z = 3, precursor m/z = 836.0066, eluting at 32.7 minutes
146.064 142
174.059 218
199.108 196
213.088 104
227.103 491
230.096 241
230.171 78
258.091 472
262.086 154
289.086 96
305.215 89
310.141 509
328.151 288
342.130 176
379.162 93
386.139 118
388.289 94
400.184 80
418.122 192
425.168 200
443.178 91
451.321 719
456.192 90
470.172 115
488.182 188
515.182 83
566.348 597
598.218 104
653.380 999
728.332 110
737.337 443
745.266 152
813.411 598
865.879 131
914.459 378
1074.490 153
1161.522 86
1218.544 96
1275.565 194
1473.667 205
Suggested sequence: (+42.01)-MDPETC(+57.02)PC(+57.02)PTGGSC(+57.02)TC(+57.02)SDK(+304.21) (prob. 99%)
Formula: C91[13C]7H157N25[15N]2O39S5 | Error: +2.7 ppm | Bond coverage: 15 of 18 | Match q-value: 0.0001 | Measured neutral mass: 2504.998 Da | Order not shown by the fragments: T5-C6, P7-C8, P9-T10
Peaks accounted for: a_1 at 146.064 | b_1 at 174.059 | int PT at 199.108 | int DP at 213.088 | int PE at 227.103 | int C(+57.02)P-CO at 230.096 | int C(+57.02)P at 258.091 | int TC(+57.02) at 262.086 | b_2 at 289.086 | cleaved tag at 305.215 | int PET-H2O at 310.141 | int PET at 328.151 | int DPE at 342.130 | b_3 at 386.139 | int PTGGS at 400.184 | int C(+57.02)PC(+57.02) at 418.122 | int DPET at 443.178 | y_1 at 451.321 | int PC(+57.02)PT at 456.192 | int PETC(+57.02) at 488.182 | b_4 at 515.182 | y_2 at 566.348 | b_5-H2O at 598.218 | y_3 at 653.380 | y_11-H2O++ at 728.332 | y_11++ at 737.337 | int PETC(+57.02)PC(+57.02) at 745.266 | y_4 at 813.411 | y_13++ at 865.879 | y_5 at 914.459 | y_6 at 1074.490 | y_7 at 1161.522 | y_8 at 1218.544 | y_9 at 1275.565 | y_11 at 1473.667

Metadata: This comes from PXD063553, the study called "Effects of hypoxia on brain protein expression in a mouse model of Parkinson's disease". The material is from Mus musculus. Sample details: strain: C57BL/6J; material: substantia nigra; extract: phosphopeptide enrichment (Fe-NTA); method: TMTpro multiplex, Orbitrap LC-MS/MS; mixed conditions: alpha-synuclein monomer or preformed fibril injection, normoxia (21% oxygen) or hypoxia (11% oxygen). The proteins were cleaved with trypsin. Ion dissociation was performed by HCD.